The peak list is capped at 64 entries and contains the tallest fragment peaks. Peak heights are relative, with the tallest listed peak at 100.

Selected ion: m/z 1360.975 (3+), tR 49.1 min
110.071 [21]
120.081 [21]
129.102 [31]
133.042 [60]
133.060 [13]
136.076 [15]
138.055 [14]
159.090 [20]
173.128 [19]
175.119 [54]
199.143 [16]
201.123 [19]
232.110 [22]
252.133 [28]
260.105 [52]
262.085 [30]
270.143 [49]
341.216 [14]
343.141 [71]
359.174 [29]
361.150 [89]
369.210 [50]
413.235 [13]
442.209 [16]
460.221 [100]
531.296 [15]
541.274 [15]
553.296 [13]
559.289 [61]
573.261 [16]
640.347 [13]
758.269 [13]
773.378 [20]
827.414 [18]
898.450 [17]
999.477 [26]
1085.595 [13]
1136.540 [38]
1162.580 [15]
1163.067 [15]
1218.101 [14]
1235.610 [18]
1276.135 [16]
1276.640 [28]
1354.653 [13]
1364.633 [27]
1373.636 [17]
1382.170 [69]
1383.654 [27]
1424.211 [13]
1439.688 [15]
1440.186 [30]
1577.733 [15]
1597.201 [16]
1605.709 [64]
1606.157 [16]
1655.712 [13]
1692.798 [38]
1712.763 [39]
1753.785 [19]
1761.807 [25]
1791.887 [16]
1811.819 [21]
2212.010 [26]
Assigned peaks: y1 +R at 175.119 | y6 at 827.414 | y7 +A at 898.450 | y8 +T at 999.477 | y9 +H at 1136.540 | y10 +V at 1235.610 | y11 +E at 1364.633 | y19²⁺ at 1162.580 | y21²⁺ +VQ at 1276.135 | y23²⁺ +PD at 1382.170 | y24²⁺ +D at 1439.688 | y30²⁺ at 1761.807 | b2 +VT at 201.123 | b3 +C(+57.02) at 361.150 | b4 +V at 460.221 | b5 +V at 559.289 | b7 +VD at 773.378 | y20-NH3²⁺ at 1218.101 | y23-NH3²⁺ at 1373.636 | b3-H2O at 343.141 | b4-H2O at 442.209 | b5-H2O at 541.274 | b6-H2O at 640.347 | a2 at 173.128 | a5 at 531.296 | int VV at 199.143 | int C(+57.02)V-CO at 232.110 | int C(+57.02)V at 260.105 | int TC(+57.02) at 262.085 | int VQI at 341.216 | int C(+57.02)VV at 359.174 | int VVVD at 413.235 | int PDVQI at 553.296 | imm. H at 110.071 | imm. F at 120.081 | imm. C(cam) at 133.042 | imm. W at 159.090 | y21²⁺+i at 1276.640 | y24²⁺+i at 1440.186
First choice: VTC(+57.02)VVVDVSEDDPDVQISWFVNNVEVHTAQTQTH(+57.02)R, long shot

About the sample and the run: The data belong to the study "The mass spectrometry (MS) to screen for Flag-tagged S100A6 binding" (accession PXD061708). Organism(s): Homo sapiens. Sample conditions: strain: HEK-293T; material: cell lysate; treatment: anti-Flag pull-down of Flag-S100A6; genotype: overexpression of Flag-S100A6; extract: anti-Flag immunoprecipitate, SDS-PAGE gel band. The proteins underwent trypsin digestion. Spectra from Q Exactive, fragmentation method HCD.